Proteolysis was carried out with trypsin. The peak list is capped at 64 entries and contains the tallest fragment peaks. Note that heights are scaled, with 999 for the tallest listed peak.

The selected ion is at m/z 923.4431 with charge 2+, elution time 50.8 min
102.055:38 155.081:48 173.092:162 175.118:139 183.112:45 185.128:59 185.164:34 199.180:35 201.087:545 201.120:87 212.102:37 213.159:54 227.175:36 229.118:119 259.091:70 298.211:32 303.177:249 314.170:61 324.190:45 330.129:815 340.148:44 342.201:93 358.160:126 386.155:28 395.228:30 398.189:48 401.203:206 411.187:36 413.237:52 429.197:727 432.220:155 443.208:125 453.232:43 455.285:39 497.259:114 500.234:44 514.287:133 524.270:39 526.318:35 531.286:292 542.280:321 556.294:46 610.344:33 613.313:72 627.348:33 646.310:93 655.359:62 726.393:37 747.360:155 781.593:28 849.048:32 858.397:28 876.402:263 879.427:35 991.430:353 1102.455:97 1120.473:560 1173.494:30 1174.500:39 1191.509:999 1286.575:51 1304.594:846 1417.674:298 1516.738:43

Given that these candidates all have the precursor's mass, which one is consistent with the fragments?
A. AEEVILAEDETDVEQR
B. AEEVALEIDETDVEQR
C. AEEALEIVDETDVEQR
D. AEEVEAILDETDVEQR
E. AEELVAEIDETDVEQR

AEEVILAEDETDVEQR, listed as A.

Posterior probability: 99%
What each peak is: imm. E (102.055); a2 (173.092); y1 (175.118); int LA (185.128); int VI-CO (185.164); int IL-CO (199.180); b2 (201.087); int EV-CO (201.120); int VI (213.159); int IL (227.175); int EV (229.118); int EE (259.091); int ILA (298.211); y2 (303.177); int LAE (314.170); int EVI-H2O (324.190); b3 (330.129); int EEV-H2O (340.148); int EVI (342.201); int EEV (358.160); a4 (401.203); b4-H2O (411.187); b4 (429.197); y3 (432.220); int EVIL (455.285); a5 (514.287); b5-H2O (524.270); y4 (531.286); b5 (542.280); y5 (646.310); b6 (655.359); y6 (747.360); y7-H2O (858.397); y7 (876.402); y8 (991.430); y9-H2O (1102.455); y9 (1120.473); y10-H2O (1173.494); y10-H2O isotope (1174.500); y10 (1191.509); y11-H2O (1286.575); y11 (1304.594); y12 (1417.674); y13 (1516.738)